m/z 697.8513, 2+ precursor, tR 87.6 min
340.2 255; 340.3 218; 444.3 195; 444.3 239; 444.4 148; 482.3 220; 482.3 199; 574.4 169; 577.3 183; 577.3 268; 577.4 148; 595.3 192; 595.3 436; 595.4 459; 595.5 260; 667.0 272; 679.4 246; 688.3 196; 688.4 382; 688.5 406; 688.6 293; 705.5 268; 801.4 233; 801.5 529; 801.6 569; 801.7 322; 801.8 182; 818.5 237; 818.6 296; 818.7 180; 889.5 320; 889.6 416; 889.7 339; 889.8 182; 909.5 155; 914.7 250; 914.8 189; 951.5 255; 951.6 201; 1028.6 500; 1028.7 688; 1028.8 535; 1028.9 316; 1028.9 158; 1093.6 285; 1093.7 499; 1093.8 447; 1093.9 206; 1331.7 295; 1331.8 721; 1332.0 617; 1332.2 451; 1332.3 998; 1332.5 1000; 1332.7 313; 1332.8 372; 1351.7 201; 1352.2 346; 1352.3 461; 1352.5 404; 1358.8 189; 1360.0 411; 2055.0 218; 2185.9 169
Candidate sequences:
1. [+57.0215]-DEGFAINFSPIK: long shot, 30%
2. none of these: likely, 70%
Measured neutral mass: 1393.688 Da
Annotated peaks:
340.2,y3-NH3
444.3,y4
574.4,y5-NH3
577.3,b5
688.3,y6-NH3
705.5,y6
801.4,y7-NH3
818.6,y7
889.6,y8
951.5,b8
1093.7,y10

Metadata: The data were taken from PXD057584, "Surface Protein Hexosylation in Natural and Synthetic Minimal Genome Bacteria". Species in the dataset: Mycoplasmoides genitalium G37 and Mycoplasma mycoides subsp. capri str. GM12. The sample: strain: JCVI-Syn3A; material: membrane-enriched cell fraction; genotype: synthetic minimal genome; medium: SP4 medium with 3 mg/mL maltose; time: stationary phase; extract: trypsin/Lys-C digest, C18 cleanup. The sample was digested using trypsin. Instrument: LTQ Orbitrap Velos Pro. Low-resolution MS/MS; allow 0.5 m/z on fragment masses.